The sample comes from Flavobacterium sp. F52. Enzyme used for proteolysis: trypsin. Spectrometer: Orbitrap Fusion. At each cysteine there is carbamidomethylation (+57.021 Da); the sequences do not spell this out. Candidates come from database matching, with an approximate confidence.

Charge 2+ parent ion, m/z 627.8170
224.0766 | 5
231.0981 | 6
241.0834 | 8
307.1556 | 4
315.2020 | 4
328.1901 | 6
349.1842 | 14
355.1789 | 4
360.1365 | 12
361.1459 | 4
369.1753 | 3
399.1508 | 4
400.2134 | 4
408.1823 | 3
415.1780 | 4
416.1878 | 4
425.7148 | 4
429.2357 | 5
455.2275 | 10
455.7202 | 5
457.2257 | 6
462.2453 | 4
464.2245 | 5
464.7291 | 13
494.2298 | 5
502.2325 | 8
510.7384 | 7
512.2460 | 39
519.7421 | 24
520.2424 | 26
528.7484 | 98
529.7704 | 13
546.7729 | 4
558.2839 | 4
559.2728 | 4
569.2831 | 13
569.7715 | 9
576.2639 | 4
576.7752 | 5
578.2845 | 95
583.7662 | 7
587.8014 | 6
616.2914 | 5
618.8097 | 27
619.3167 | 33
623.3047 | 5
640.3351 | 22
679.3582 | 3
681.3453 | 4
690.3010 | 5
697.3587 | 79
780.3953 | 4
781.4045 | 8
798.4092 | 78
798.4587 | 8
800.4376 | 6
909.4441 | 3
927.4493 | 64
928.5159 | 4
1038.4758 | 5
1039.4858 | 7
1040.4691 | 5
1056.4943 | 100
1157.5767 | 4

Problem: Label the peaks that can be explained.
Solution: 231.10 int(ET); 328.19 b3; 349.18 y3; 360.14 int(EET); 429.24 a4; 455.23 y8-H2O²⁺; 455.72 y8-NH3²⁺; 457.23 b4; 464.22 y8²⁺; 494.23 y4-H2O; 512.25 y4; 519.74 y9-H2O²⁺; 520.24 y9-NH3²⁺; 528.75 y9²⁺; 558.28 b5; 569.28 y10-H2O²⁺; 569.77 y10-NH3²⁺; 578.28 y10²⁺; 618.81 precursor-H2O²⁺; 619.32 precursor-NH3²⁺; 623.30 y5-NH3; 640.34 y5; 679.36 y6-H2O; 697.36 y6; 780.40 y7-H2O; 798.41 y7; 909.44 y8-H2O; 927.45 y8; 1038.48 y9-H2O; 1039.49 y9-NH3; 1056.49 y9

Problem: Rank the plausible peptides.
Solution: VVEETGKYSSR
Probability correct: 0.99

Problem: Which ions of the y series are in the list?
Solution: y3, y4, y5, y6, y7, y8, y9 and y10.

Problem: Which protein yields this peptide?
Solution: Sulfate adenylyltransferase subunit 2 (cysD, A0A1G5AV49, Flavobacterium anhuiense), residues 99 to 109.

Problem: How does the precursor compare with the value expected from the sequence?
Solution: The calculated m/z is 627.8199, so the error is -4.6 ppm.